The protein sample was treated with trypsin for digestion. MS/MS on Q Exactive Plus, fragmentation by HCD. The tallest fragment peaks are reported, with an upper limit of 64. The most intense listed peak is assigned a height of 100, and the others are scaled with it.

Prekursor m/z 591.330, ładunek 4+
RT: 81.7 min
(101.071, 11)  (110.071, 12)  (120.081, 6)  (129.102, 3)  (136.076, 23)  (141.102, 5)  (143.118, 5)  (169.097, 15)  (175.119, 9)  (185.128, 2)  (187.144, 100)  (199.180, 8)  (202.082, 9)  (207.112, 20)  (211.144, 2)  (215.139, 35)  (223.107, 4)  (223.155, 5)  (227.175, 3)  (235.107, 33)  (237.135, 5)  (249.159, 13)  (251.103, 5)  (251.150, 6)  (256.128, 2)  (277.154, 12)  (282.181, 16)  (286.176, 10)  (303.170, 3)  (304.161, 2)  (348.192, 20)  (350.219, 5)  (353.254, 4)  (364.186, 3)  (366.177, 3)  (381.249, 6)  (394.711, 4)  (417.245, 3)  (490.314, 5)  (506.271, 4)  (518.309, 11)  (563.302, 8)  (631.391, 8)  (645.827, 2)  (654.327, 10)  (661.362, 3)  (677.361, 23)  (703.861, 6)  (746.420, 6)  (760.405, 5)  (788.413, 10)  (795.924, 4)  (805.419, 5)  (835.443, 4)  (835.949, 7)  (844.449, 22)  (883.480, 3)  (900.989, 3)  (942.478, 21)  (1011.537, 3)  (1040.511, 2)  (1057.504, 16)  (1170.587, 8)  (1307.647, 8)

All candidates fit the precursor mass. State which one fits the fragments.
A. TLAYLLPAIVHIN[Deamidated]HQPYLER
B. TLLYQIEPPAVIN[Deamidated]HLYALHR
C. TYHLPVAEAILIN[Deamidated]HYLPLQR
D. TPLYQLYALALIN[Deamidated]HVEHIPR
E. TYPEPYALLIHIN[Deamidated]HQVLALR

A, that is, TLAYLLPAIVHIN[Deamidated]HQPYLER.

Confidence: 99%
Assigned peaks: y(1)+ 175.119, y(2)+ 304.161, y(3)+ 417.245, y(5)+ 677.361, y(6)+ 805.419, y(7)+ 942.478, y(8)+ 1057.504, y(9)+ 1170.587, y(10)+ 1307.647, y(10)++ 654.327, y(11)++ 703.861, y(12)++ 760.405, y(13)++ 795.924, y(14)++ 844.449, y(14)+++ 563.302, y(15)++ 900.989, b(2)+ 215.139, b(3)+ 286.176, y(14)-H2O++ 835.443, b(16)-NH3++ 883.480, a(2)+ 187.144, internal PA-CO 141.102, internal PA 169.097, internal LA 185.128, internal LL-CO 199.180, internal AY-CO 207.112, internal LP 211.144, internal HI-CO 223.155, internal LL 227.175, internal AY 235.107, internal VH 237.135, internal YL-CO 249.159, internal HI 251.150, internal YL 277.154, internal LPA 282.181, internal LAY 348.192, internal IVH 350.219, internal HIN[Deamidated] 366.177, internal PAIV 381.249, internal PAIVH 518.309, internal PAIVHI 631.391, Q immonium 101.071, H immonium 110.071, Y immonium 136.076, y(14)-H2O++ M+1 835.949